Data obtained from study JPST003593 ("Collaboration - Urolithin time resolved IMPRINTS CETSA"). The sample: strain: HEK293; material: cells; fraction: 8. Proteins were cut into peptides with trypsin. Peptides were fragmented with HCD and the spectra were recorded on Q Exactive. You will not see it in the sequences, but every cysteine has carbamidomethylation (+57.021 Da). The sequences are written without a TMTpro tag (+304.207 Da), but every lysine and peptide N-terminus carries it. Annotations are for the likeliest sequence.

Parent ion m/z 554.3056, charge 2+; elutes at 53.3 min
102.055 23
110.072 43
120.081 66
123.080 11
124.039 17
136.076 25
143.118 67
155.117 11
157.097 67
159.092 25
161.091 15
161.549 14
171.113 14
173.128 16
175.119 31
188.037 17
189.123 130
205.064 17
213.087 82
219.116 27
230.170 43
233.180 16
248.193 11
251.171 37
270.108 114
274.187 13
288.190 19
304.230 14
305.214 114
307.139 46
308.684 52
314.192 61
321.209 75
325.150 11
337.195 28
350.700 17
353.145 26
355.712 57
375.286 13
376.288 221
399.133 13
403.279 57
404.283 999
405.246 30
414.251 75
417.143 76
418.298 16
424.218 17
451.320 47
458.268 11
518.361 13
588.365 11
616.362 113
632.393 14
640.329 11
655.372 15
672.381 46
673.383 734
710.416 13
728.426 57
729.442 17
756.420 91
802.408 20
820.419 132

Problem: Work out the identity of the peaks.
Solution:
y(2)+	189.12
y(3)+	288.19
b(1)+	404.28
b(3)+	616.36
b(4)+	673.38
b(5)+	820.42
y(2)-H2O+	171.11
y(7)-CH4SO+	640.33
b(4)-H2O+	655.37
b(5)-CH4SO+	756.42
b(5)-H2O+	802.41
a(1)+	376.29
a(3)+	588.37
VG internal	157.10
GM(ox) internal	205.06
PD internal	213.09
PDG internal	270.11
PDGM(ox) internal	417.14
tag ion	305.21

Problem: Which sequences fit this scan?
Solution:
1. VPDGM(ox)VGL | near certain, 98%

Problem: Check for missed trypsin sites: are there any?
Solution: Zero.

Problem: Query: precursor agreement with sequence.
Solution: Calculation gives m/z 554.3056, hence an error of 0.0 ppm.

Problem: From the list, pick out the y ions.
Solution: y2 and y3.